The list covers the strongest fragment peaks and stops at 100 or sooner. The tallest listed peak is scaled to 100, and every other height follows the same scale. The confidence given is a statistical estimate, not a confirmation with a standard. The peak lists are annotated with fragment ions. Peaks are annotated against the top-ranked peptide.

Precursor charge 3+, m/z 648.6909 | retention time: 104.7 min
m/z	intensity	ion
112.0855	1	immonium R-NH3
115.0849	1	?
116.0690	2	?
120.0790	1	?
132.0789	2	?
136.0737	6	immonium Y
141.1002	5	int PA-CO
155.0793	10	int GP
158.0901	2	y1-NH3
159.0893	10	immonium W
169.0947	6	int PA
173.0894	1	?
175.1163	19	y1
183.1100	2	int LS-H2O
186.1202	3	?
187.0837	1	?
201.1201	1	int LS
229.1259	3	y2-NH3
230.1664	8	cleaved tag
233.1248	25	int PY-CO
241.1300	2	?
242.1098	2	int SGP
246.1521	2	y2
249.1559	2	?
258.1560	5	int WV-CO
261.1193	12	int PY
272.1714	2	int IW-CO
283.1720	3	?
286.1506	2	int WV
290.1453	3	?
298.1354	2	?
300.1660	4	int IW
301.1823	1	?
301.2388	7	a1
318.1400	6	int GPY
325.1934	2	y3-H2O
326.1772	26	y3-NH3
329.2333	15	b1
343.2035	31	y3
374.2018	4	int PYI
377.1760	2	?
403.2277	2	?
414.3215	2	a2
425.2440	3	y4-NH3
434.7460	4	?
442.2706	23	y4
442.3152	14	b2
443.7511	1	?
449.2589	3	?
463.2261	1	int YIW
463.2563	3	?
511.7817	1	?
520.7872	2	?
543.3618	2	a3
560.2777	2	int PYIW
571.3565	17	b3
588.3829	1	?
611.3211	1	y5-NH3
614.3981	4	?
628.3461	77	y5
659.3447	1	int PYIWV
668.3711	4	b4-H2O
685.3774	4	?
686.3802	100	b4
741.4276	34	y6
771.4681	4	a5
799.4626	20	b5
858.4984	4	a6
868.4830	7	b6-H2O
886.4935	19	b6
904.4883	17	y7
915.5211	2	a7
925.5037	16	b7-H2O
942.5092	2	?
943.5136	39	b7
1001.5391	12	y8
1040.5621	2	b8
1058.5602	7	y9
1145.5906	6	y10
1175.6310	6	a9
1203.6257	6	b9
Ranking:
#1 (+229.16)-VIEDLSGPYIWVPAR	99%
Mods: a TMT 6/10/11-plex tag on the N-terminus
Theoretical neutral mass: 1943.0719 Da
Precursor mass error: -10.8 ppm
Cleavages seen: 14 of 14
Species: Mus musculus
Order taken from the database: none

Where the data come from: The analysed material came from Mus musculus. Sample details: run type: fraction series; material: striatum; mixed conditions: vehicle + L-dopa and sitagliptin + L-dopa; fraction: fraction 09. Proteins were cut into peptides with trypsin. The instrument in this experiment was Orbitrap Exploris 240; ions were fragmented by HCD.